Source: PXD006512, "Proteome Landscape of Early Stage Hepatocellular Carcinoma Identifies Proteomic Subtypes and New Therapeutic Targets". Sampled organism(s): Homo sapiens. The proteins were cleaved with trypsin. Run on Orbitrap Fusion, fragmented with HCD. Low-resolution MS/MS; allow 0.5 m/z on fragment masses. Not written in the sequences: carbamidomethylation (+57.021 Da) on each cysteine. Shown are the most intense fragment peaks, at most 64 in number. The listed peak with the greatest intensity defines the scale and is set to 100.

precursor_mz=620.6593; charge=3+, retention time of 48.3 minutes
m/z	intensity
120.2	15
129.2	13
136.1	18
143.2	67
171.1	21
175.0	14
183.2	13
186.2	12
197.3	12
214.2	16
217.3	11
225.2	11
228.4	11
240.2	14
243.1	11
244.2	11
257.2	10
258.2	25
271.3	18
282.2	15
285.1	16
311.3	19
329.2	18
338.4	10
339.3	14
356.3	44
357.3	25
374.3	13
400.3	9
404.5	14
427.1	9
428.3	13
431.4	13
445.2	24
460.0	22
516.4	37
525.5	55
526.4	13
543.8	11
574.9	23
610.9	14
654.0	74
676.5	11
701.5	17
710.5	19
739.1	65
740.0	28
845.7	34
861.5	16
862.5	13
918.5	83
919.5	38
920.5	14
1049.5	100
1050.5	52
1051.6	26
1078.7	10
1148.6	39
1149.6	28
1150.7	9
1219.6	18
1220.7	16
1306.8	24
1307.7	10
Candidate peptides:
1. HFKIDASGDIVELYPR - 99%
Formula: C85H130N22O25 | Explained intensity: 21% | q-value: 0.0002 | Residues whose order the peaks leave open: H1-F2, K3-D5, G8-D9, I10-V11, E12-P15
Peak assignments: 120.2 (imm. F), 136.1 (imm. Y), 143.2 (b2 2+), 175.0 (y1), 257.2 (a2), 285.1 (b2), 339.3 (y5 2+), 400.3 (b7 2+), 445.2 (y7 2+), 574.9 (y10 2+), 1148.6 (y10), 1149.6 (y10 M+1), 1219.6 (y11), 1220.7 (y11 M+1)